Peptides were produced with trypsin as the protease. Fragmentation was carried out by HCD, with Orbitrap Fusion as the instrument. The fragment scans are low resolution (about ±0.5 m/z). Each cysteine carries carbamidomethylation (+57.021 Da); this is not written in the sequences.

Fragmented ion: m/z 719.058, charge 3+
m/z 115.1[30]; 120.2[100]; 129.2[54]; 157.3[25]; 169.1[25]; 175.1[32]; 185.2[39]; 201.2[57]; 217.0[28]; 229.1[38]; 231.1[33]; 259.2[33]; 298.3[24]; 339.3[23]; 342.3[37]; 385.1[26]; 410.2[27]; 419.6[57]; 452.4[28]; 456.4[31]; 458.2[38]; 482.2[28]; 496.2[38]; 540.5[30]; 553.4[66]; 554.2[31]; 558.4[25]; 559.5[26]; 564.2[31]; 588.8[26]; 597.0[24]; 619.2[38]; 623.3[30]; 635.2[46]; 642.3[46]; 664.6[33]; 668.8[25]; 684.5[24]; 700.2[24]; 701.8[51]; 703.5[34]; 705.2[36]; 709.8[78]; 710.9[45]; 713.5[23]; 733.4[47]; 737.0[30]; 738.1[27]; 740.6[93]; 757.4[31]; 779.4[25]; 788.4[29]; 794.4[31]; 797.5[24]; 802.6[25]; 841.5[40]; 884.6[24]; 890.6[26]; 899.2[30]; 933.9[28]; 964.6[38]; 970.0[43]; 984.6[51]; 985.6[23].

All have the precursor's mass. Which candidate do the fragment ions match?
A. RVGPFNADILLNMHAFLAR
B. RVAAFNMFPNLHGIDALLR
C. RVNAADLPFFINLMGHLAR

C, RVNAADLPFFINLMGHLAR.

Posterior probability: 99%
Peak assignments: 120.2 immonium F, 129.2 a1, 175.1 y1, 496.2 y4, 553.4 y5, 623.3 b11^2, 684.5 y6, 713.5 parent-H2O^3, 740.6 b7, 797.5 y7, 884.6 y16-H2O^2, 899.2 b16^2, 984.6 b9, 985.6 b9 M+1